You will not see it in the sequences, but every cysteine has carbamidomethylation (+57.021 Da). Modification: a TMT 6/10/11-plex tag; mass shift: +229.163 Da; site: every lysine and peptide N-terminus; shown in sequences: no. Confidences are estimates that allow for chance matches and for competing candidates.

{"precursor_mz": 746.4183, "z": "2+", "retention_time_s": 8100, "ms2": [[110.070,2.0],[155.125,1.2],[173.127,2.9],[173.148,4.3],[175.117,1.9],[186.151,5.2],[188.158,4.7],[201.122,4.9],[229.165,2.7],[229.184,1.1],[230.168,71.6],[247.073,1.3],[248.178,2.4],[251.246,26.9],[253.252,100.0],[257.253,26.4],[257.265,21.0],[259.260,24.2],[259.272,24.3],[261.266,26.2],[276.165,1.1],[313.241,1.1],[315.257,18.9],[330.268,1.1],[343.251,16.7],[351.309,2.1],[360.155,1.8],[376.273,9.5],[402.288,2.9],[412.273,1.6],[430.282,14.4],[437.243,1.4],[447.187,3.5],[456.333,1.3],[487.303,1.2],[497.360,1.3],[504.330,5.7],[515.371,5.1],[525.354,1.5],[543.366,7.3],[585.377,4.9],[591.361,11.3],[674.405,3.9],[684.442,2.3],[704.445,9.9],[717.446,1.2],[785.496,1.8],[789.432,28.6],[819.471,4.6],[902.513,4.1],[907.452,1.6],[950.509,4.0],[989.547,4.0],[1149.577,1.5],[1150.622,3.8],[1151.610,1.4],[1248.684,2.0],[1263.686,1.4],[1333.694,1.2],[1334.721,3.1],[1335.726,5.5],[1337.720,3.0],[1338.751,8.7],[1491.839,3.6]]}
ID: LLEVTVTMSGGR - 0.90
Molecular formula: C61[13C]4H115N16[15N]O20S; Protein's organism: Mytilus galloprovincialis; Precursor neutral mass: 1490.822 Da; Stretches of unproven order: V6-G11
Labelled peaks:
mz,ion
175.117,y1+
230.168,intact tag
315.257,a1+
343.251,b1+
456.333,b2+
585.377,b3+
684.442,b4+
785.496,b5+
907.452,y9+
1149.577,y11+
Another precursor seems to contribute: ISLMDISQK/2 at m/z 746.94, with y1+ 376.273, b2+ 430.282, y2+ 504.330, b3+ 543.366, y3+ 591.361, b4+ 674.405, y4+ 704.445, b5+ 789.432, y5+ 819.471, b6+ 902.513, y6+ 950.509, b7+ 989.547, y8+ 1150.622

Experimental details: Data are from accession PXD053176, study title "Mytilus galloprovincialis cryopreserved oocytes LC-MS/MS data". Organism(s): Mytilus galloprovincialis. Experimental condition: material: oocytes; multiplexed conditions: seawater control, DMSO 1.5 M, ethylene glycol 1.5 M, each cryoprotectant with flash freezing or monitored slow freezing; fraction: 7. The proteins were cleaved with trypsin. Instrument = LTQ Orbitrap Elite.